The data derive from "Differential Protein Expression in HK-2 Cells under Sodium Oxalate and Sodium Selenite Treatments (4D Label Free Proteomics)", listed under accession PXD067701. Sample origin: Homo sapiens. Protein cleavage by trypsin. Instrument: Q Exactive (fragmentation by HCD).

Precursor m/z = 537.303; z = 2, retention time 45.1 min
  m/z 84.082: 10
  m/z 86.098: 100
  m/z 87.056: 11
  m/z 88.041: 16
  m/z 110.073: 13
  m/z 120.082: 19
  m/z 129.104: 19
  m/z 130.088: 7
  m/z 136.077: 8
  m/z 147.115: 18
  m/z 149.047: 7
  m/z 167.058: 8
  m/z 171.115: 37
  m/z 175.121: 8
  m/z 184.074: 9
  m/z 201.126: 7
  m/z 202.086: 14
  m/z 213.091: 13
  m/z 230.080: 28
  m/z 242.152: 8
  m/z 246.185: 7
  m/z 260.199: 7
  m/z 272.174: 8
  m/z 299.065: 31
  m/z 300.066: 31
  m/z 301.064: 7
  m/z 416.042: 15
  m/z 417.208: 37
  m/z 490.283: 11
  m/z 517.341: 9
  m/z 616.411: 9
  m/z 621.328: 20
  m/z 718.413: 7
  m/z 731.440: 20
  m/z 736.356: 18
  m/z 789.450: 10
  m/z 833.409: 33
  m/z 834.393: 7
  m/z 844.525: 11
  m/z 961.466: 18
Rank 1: NLDDKELVK 65%
Assigned peaks: 147.115 y1 | 246.185 y2 | 616.411 y5 | 731.440 y6 | 129.104 y1-H2O | 130.088 y1-NH3 | 87.056 a1 | 84.082 imm(K-NH3) | 86.098 imm(L/I) | 88.041 imm(D)